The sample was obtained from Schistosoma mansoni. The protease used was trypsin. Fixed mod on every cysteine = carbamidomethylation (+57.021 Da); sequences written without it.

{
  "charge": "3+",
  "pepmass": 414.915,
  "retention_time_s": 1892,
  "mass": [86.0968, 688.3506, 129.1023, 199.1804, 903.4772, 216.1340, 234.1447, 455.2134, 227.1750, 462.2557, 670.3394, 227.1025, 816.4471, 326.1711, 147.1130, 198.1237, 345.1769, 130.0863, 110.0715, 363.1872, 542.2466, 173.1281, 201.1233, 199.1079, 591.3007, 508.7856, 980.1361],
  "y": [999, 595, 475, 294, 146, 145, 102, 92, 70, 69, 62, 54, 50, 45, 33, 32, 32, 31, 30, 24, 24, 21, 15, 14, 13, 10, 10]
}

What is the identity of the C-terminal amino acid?
Lysine [K].

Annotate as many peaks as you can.
y1+ = 147.1130, y2+ = 234.1447, y3+ = 363.1872, y4+ = 462.2557, y5+ = 591.3007, y6+ = 688.3506, y7+ = 816.4471, y8+ = 903.4772, y9++ = 508.7856, b2+ = 227.1750, y1-H2O+ = 129.1023, y1-NH3+ = 130.0863, y2-H2O+ = 216.1340, y3-H2O+ = 345.1769, y6-H2O+ = 670.3394, a2+ = 199.1804, int(LS-CO) = 173.1281, int(PE-CO) = 199.1079, int(LS) = 201.1233, int(PE) = 227.1025, int(PEV) = 326.1711, int(PEVE) = 455.2134, int(PEVES) = 542.2466, immonium L/I = 86.0968

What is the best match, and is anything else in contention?
ILLSKPEVESK
Confidence: high

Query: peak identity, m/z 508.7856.
m/z: 508.7856 | Ion: y9++ | Description: the last 9 residues (LSKPEVESK), charge 2+

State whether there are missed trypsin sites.
No missed cleavages.

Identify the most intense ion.
Peak m/z 86.0968 -> immonium L/I: the immonium ion of leucine or isoleucine.